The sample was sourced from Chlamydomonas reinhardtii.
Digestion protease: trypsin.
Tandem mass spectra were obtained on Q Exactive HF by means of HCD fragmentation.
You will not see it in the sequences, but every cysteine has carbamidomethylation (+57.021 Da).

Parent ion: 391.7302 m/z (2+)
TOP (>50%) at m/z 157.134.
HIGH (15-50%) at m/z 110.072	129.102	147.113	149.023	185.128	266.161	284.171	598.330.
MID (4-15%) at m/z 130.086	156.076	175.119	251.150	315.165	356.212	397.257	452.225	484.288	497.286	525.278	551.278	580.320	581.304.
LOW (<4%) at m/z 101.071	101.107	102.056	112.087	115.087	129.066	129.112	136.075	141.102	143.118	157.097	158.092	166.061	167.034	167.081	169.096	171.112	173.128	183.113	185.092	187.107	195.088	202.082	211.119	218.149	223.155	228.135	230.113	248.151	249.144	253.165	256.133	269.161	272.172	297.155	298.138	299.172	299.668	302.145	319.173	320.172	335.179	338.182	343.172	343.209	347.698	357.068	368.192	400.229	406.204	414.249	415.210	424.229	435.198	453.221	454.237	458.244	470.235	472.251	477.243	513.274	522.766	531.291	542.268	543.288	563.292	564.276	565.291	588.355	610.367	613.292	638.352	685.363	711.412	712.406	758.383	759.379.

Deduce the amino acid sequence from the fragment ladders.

The precursor, m/z 391.7302 with charge state 2+, has neutral mass 781.446 Da.

Start at 19.018 (water plus a proton) and follow the y series from the C-terminus:
y1 147.113: +128.095 = K
y2 284.171: +137.058 = H
y3 397.257: +113.086 = L/I
y4 484.288: +87.031 = S
y5 598.330: +114.042 = N
y6 711.412: +113.082 = L/I
End of the y ladder to MH+: 71.04 = A

The b series goes from the N-terminus, and its starting value is a proton (1.007):
b2 185.128: +184.121 = tentatively A + L/I, order unknown
b3 299.172: +114.044 = N

The match is the peptide ALNSIHK. Its calculated mass is 781.445 Da. Note that the steps do not separate L from I.

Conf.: confident, 99%
Ions assigned: a(2) = 157.134 | y(2) = 284.171 | y(5) = 598.330 | y(1)-18 = 129.102 | Imm-H = 110.072 | y(2)-18 = 266.161 | y(1) = 147.113 | b(2) = 185.128 | y(1)-17 = 130.086 | int. NSIH = 452.225 | y(4) = 484.288 | y(5)-17 = 581.304 | int. IH = 251.150 | y(5)-18 = 580.320 | y(3) = 397.257 | y(6)^2 = 356.212 | int. LNS = 315.165 | int. NS = 202.082 | int. SIH = 338.182 | int. LNS-18 = 297.155 | int. LN = 228.135 | y(6) = 711.412 | y(6)-17^2 = 347.698 | int. SIH-18 = 320.172 | Imm-K = 101.107 | b(3) = 299.172 | b(4)-18 = 368.192 | y(5)^2 = 299.668 | int. IH-28 = 223.155
Probable second peptide in the scan: AGERPPSASGSR/3 at m/z 391.20, with b(2) = 129.066 | y(1) = 175.119 | y(3) = 319.173 | y(4) = 406.204 | y(5) = 477.243 | y(6) = 564.276 | y(8) = 758.383